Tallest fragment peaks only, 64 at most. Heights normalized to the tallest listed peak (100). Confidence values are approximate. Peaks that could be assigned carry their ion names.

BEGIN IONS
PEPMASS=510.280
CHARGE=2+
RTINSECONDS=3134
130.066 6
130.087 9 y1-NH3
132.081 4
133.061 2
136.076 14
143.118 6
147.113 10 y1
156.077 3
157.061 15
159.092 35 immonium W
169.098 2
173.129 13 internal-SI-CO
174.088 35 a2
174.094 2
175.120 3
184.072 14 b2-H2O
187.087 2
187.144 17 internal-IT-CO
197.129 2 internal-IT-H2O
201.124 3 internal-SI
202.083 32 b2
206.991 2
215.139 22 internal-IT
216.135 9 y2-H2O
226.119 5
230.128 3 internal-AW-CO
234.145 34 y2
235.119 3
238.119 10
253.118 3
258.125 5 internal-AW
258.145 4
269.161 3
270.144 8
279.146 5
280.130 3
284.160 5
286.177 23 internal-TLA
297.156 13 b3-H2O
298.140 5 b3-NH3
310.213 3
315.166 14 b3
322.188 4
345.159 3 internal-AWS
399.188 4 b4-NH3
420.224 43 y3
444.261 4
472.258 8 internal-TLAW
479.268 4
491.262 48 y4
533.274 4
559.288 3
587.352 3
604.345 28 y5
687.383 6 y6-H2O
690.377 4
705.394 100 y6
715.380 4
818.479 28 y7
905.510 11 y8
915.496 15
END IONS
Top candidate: NSITLAWSK
Match confidence: 99%
Alternatives: nothing close
PTMs: none | Theoretical neutral mass: 1018.5447 Da | From protein: Titin (Ttn, A2ASS6) | Neutral mass: 1018.545 Da | Order not shown by the fragments: none

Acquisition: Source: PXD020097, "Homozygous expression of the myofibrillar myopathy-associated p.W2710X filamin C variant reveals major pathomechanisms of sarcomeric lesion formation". This sample is of Mus musculus origin. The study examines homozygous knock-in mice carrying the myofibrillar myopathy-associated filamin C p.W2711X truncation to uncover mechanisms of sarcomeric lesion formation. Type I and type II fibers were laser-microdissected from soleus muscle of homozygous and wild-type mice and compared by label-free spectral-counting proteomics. The peptides result from digestion with trypsin. MS/MS acquired on Q Exactive.